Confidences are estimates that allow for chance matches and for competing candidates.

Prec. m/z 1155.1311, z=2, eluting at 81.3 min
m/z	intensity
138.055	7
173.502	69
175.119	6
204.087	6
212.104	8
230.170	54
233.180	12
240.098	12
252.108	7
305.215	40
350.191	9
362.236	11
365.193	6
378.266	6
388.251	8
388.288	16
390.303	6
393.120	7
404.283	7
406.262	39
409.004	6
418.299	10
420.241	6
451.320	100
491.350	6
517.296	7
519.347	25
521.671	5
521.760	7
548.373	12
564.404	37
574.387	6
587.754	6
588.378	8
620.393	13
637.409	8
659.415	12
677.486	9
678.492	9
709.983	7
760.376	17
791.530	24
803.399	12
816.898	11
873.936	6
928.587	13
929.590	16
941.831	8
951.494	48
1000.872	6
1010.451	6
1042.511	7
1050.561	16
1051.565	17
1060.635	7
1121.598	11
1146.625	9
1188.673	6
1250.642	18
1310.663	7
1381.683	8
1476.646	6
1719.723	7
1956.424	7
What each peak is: 451.32 y(1) +K[TMTpro] | 564.40 y(2) +L | 677.49 y(3) +I | 791.53 y(4) +N | 928.59 y(5) +H | 1188.67 y(7) +EM | 406.26 b(1) +[TMTpro]-T | 519.35 b(2) +I | 620.39 b(3) +T | 951.49 b(6) +SED | 1050.56 b(7) +V | 1121.60 b(8) +A | 1250.64 b(9) +E | 1381.68 b(10) +M | 816.90 b(12)(2+) +HN | 378.27 a(1) | 491.35 a(2) | 1146.63 precursor-NH3(2+) | 252.11 int. HN | 365.19 int. HNI | 305.22 intact tag | 929.59 y(5)+i | 1051.57 b(7)+i
Best candidate: [TMTpro]-TITSEDVAEMHNILK[TMTpro]
Confidence: very strong, 99%
Modified residues: a TMTpro tag on the N-terminus and a TMTpro tag on K15; Chemical formula: C88[13C]14H171N21[15N]4O32S; Theoretical neutral mass: 2308.2594 Da; Mass error: -5.1 ppm; Backbone bonds with an ion: 12 of 14; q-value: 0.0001; Precursor neutral mass: 2308.248 Da; Order not shown by the fragments: S4-D6

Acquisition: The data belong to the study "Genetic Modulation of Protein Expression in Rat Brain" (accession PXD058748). Sampled organism(s): Rattus norvegicus. The sample: material: whole brain. Protease for the digest: trypsin. These are HCD spectra acquired on Orbitrap Fusion.